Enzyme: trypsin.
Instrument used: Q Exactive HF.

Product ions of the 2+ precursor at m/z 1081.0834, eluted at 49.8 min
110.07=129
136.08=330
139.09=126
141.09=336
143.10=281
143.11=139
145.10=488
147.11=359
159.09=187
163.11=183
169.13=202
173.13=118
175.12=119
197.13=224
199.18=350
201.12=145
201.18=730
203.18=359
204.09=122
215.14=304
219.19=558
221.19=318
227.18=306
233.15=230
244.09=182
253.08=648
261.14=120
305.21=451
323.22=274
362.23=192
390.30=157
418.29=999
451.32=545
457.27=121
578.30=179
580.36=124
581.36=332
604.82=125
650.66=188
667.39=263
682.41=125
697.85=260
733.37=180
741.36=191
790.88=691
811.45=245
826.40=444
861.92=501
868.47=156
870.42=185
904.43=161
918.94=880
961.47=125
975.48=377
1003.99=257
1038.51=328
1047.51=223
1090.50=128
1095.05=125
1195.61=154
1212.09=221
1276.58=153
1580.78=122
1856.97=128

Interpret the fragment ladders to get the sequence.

Neutral precursor mass: 2160.152 Da, from m/z 1081.0834 at charge 2+.

y ions: C-terminus first, starting mass water plus a proton (19.018):
y1 451.32: +432.30 = K(+304.21)
y2 580.36: +129.04 = E
y3 667.39: +87.03 = S
Whole peptide (MH+) minus the last y ion: 1493.77 = unidentified residues

Here is the b series, read from the N-terminus and starting from a proton (1.007):
b1 418.29: +417.28 = L/I with the terminal +304.21
b2 581.36: +163.07 = Y
b3 682.41: +101.05 = T
b4 811.45: +129.04 = E
b5 868.47: +57.02 = G
b(n) 1195.61: +327.14 = unidentified residues

Joining the ladders at b 1195.61 and y 667.39: 299.17 = possibly L/I + W

So far the sequence reads (itraq8)-LYTEG[327.14][299.17]SEK(itraq8), with masses in place of the unread parts. L = Leu or Ile.

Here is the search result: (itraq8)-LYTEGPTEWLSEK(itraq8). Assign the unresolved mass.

327.14 = PTE (calculated 327.143)
299.17 = WL (calculated 299.163)
Total: 2160.156 Da calculated, 2160.152 Da from the precursor.

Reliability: 99%
Peak labels: imm Y at 136.08; imm W at 159.09; a1 at 390.30; b1 at 418.29; y1 at 451.32; y2 at 580.36; b2 at 581.36; y3 at 667.39; b3 at 682.41; b4 at 811.45; b5 at 868.47; b8 at 1195.61